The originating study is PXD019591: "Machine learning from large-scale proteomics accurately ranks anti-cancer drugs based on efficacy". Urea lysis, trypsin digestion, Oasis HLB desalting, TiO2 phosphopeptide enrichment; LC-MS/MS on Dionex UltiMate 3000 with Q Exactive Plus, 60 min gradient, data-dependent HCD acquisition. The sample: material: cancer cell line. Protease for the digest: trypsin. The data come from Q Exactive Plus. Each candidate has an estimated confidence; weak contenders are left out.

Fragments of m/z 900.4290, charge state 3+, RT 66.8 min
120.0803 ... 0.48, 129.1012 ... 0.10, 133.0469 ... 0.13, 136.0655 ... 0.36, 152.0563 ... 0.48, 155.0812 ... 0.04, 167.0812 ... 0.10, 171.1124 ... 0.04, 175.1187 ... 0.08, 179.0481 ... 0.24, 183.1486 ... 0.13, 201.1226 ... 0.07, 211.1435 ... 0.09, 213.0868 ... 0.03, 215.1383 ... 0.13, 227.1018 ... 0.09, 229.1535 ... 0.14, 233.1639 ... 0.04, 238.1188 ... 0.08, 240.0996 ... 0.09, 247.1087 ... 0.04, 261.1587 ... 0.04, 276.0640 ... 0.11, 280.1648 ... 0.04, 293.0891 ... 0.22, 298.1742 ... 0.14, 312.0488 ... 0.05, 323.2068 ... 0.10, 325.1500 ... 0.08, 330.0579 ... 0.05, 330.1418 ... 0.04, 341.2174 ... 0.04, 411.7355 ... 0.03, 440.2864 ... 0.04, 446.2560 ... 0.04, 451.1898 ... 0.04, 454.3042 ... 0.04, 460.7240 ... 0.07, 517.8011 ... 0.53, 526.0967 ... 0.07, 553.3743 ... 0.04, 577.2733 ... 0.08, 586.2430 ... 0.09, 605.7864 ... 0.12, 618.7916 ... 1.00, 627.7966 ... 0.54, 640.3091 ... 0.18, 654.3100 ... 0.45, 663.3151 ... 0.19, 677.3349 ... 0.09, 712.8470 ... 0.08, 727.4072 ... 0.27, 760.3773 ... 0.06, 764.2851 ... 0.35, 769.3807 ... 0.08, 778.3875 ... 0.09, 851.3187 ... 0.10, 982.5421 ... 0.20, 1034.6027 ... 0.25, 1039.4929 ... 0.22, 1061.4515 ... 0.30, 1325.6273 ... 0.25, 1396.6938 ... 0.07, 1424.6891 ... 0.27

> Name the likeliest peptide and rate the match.
#1 RPEFFTFGGNTAVLTPLSPSASENC[+57.0215] (99%)

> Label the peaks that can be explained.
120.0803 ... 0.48 F immonium, 129.1012 ... 0.10 ?, 133.0469 ... 0.13 ?, 136.0655 ... 0.36 ?, 152.0563 ... 0.48 ?, 155.0812 ... 0.04 ?, 167.0812 ... 0.10 ?, 171.1124 ... 0.04 int. AV, 175.1187 ... 0.08 ?, 179.0481 ... 0.24 y1, 183.1486 ... 0.13 int. PL-CO, 201.1226 ... 0.07 int. LS, 211.1435 ... 0.09 int. PL, 213.0868 ... 0.03 ?, 215.1383 ... 0.13 int. LT, 227.1018 ... 0.09 int. PE, 229.1535 ... 0.14 ?, 233.1639 ... 0.04 ?, 238.1188 ... 0.08 ?, 240.0996 ... 0.09 ?, 247.1087 ... 0.04 ?, 261.1587 ... 0.04 ?, 276.0640 ... 0.11 y2-NH3, 280.1648 ... 0.04 int. PLS-H2O, 293.0891 ... 0.22 y2, 298.1742 ... 0.14 int. PLS, 312.0488 ... 0.05 ?, 323.2068 ... 0.10 ?, 325.1500 ... 0.08 ?, 330.0579 ... 0.05 ?, 330.1418 ... 0.04 int. GGNT, 341.2174 ... 0.04 ?, 411.7355 ... 0.03 ?, 440.2864 ... 0.04 ?, 446.2560 ... 0.04 ?, 451.1898 ... 0.04 ?, 454.3042 ... 0.04 ?, 460.7240 ... 0.07 ?, 517.8011 ... 0.53 ?, 526.0967 ... 0.07 ?, 553.3743 ... 0.04 ?, 577.2733 ... 0.08 b10++, 586.2430 ... 0.09 int. PSASEN, 605.7864 ... 0.12 ?, 618.7916 ... 1.00 b11-H2O++, 627.7966 ... 0.54 b11++, 640.3091 ... 0.18 ?, 654.3100 ... 0.45 b12-H2O++, 663.3151 ... 0.19 b12++, 677.3349 ... 0.09 b5, 712.8470 ... 0.08 b13++, 727.4072 ... 0.27 ?, 760.3773 ... 0.06 b6-H2O, 764.2851 ... 0.35 y7, 769.3807 ... 0.08 b14++, 778.3875 ... 0.09 b6, 851.3187 ... 0.10 y8, 982.5421 ... 0.20 ?, 1034.6027 ... 0.25 ?, 1039.4929 ... 0.22 b9, 1061.4515 ... 0.30 y10, 1325.6273 ... 0.25 b12, 1396.6938 ... 0.07 a13, 1424.6891 ... 0.27 b13

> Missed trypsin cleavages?
No site was missed.

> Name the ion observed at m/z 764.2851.
m/z 764.2851 represents y7, namely the last 7 residues (PSASENC), charge 1+.

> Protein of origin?
Trafficking protein particle complex subunit 8 (TRAPPC8, Q9Y2L5), residues 954 to 978.

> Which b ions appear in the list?
b5, b6, b9, b10, b11, b12, b13 and b14.